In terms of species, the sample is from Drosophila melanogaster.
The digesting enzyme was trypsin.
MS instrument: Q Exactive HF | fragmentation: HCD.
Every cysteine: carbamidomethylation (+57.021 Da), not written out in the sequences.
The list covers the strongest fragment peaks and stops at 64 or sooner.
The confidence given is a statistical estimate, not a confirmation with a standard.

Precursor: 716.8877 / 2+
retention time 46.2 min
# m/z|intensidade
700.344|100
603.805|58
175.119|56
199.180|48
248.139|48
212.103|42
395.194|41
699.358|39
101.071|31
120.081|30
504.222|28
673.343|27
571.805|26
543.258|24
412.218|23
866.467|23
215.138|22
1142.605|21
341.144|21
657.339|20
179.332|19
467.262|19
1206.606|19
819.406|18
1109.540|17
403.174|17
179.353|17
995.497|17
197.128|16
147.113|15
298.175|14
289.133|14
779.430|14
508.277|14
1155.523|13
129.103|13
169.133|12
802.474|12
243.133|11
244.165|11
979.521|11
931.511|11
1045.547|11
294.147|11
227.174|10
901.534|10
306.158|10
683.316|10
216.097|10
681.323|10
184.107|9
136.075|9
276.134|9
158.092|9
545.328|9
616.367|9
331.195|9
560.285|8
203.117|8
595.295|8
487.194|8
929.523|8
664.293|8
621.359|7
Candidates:
1) IIPNESGTLITM(ox)K (prob. 0.99)
Modifications: oxidation on M12
Elemental formula: C62H109N15O21S
Theoretical neutral mass: 1431.7643 Da
Annotated peaks: 129.103 = y(1)-H2O; 147.113 = y(1); 199.180 = a(2); 227.174 = b(2); 276.134 = y(2)-H2O; 294.147 = y(2); 331.195 = y(3)-CH4SO; 341.144 = internal-PNE; 395.194 = y(3); 508.277 = y(4); 571.805 = y(11)-CH4SO++; 595.295 = y(11)-NH3++; 603.805 = y(11)++; 621.359 = y(5); 779.430 = y(7); 866.467 = y(8); 931.511 = y(9)-CH4SO; 995.497 = y(9); 1045.547 = y(10)-CH4SO; 1109.540 = y(10); 1142.605 = y(11)-CH4SO; 1206.606 = y(11)